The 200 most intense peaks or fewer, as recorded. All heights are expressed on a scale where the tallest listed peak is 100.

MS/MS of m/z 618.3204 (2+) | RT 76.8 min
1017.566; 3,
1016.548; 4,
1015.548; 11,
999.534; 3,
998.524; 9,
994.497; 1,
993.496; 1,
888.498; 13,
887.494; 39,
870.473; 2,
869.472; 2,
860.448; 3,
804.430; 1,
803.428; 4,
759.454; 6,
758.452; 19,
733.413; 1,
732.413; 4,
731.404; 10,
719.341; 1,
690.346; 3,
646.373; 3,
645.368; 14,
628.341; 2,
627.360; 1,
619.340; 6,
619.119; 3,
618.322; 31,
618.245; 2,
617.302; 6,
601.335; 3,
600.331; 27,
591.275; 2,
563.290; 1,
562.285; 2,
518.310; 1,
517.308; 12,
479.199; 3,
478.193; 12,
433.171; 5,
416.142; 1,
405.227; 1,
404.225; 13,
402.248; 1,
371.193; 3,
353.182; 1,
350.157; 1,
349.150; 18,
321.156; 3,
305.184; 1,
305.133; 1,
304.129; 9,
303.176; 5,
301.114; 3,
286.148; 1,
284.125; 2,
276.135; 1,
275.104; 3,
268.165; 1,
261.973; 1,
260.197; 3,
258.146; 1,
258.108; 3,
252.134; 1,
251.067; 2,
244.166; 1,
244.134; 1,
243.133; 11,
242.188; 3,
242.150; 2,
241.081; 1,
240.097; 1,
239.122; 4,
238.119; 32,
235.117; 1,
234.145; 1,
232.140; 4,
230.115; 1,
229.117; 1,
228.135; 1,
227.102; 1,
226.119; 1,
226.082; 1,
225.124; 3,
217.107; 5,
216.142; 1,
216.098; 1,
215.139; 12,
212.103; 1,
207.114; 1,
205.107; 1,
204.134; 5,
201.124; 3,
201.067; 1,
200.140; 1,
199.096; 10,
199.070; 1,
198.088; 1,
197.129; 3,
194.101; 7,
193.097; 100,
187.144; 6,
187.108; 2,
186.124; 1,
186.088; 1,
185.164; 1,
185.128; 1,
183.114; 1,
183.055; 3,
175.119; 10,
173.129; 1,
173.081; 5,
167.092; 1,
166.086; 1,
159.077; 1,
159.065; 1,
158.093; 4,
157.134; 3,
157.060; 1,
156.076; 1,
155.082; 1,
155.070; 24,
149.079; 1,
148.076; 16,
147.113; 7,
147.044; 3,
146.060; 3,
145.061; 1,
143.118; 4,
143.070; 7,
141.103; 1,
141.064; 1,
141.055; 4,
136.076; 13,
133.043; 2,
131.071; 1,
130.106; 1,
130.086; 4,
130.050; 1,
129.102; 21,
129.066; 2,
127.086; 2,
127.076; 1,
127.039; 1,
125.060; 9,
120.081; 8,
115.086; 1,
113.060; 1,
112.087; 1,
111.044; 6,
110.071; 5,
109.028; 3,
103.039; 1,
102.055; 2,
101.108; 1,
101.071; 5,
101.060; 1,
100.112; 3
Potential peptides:
1) [Carbamidomethyl]-YQELQITAGR - probable, 85%
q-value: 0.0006; Protein: Keratin, type II cytoskeletal 1b (KRT77, Q7Z794); Location: 361-370; Protein's organism: Homo sapiens; Precursor neutral mass: 1234.626 Da
Fragment matches: 101.071 imm. Q, 102.055 imm. E, 112.087 imm. R-NH3, 129.066 int(AG), 136.076 imm. Y, 158.093 y1-NH3, 175.119 y1, 187.144 int(IT-CO), 193.097 a1, 194.101 a1 13C, 197.129 int(IT-H2O), 212.103 int(TAG-H2O), 215.139 int(IT), 216.142 int(IT) 13C, 225.124 int(EL-H2O), 230.115 int(TAG), 232.140 y2, 240.097 int(QE-H2O), 242.150 int(LQ), 243.133 int(EL), 244.134 int(EL) 13C, 258.108 int(QE), 286.148 y3-NH3, 303.176 y3, 321.156 a2, 349.150 b2, 353.182 int(QEL-H2O), 371.193 int(QEL), 404.225 y4, 405.227 y4 13C, 478.193 b3, 479.199 b3 13C, 517.308 y5, 518.310 y5 13C, 591.275 b4, 618.322 precursor^2, 627.360 y6-H2O, 628.341 y6-NH3, 645.368 y6, 646.373 y6 13C, 719.341 b5, 758.452 y7, 759.454 y7 13C, 887.494 y8, 888.498 y8 13C, 998.524 y9-NH3, 999.534 y9-NH3 13C, 1015.548 y9, 1016.548 y9 13C

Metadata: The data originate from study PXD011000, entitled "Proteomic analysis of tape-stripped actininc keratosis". Biological source: Homo sapiens. Sample details: material: skin stratum corneum (tape strip); clinical group: normal skin. Proteolytic enzyme: trypsin. The fragmentation method was HCD, and the measurements were made on Q Exactive.